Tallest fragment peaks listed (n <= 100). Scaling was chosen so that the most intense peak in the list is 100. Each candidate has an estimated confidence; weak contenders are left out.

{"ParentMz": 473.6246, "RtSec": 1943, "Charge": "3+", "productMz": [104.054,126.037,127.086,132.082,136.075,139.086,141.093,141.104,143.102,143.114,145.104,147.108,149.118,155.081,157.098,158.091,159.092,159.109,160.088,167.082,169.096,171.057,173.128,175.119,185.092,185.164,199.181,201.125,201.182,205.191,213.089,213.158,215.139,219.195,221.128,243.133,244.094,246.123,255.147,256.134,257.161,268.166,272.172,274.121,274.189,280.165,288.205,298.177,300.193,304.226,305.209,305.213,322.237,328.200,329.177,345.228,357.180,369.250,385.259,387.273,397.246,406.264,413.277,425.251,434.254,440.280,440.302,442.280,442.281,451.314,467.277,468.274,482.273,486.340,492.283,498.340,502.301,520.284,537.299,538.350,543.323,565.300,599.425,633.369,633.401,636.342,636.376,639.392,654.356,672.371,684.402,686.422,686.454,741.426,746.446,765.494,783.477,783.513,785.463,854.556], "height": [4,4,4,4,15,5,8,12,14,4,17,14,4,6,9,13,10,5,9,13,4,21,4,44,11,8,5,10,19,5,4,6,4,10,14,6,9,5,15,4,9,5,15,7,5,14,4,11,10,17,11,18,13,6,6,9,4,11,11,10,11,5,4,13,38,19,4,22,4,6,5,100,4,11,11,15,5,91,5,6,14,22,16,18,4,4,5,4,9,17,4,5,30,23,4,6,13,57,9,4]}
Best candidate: (itraq8)-YPAPSLVIVR
How sure: 0.99
Alternative assignments: none
Mods: an iTRAQ 8-plex tag on the N-terminus; Formula: C60[13C]7H111N16[15N]O16; Theoretical neutral mass: 1417.8600 Da; Precursor error: -5.6 ppm; Matched intensity: 34%; Protein: Transmembrane protein 59 (Tmem59, Q9QY73); Position in protein: 291-300; Order not fixed by the main ion series: none
Assigned peaks: 136.075 is Imm-Y; 158.091 is y1-NH3; 175.119 is y1; 257.161 is y2-NH3; 274.189 is y2; 280.165 is int(PSL-H2O); 298.177 is int(PSL); 300.193 is int(SLV); 305.213 is tag ion; 387.273 is y3; 397.246 is int(PSLV); 413.277 is int(SLVI); 440.280 is a1; 468.274 is b1; 486.340 is y4; 599.425 is y5; 636.376 is b3; 686.454 is y6; 765.494 is y7-H2O; 783.513 is y7; 854.556 is y8

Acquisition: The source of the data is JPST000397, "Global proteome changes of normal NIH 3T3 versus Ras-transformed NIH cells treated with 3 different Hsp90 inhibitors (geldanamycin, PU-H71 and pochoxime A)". This one is from Mus musculus. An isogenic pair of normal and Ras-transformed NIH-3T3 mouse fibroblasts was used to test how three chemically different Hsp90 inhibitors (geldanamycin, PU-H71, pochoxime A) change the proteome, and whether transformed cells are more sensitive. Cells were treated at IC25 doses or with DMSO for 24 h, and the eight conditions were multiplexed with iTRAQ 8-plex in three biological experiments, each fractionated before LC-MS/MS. Conditions of this sample: material: cultured fibroblast cells; time: 24 h treatment; medium: DMEM with 10% fetal bovine serum; mixed in run: normal NIH-3T3 and Ras-transformed NIH-3T3 cells treated with vehicle (DMSO), geldanamycin, PU-H71 or pochoxime A. Proteins were subjected to digestion with trypsin. MS used: TripleTOF 5600.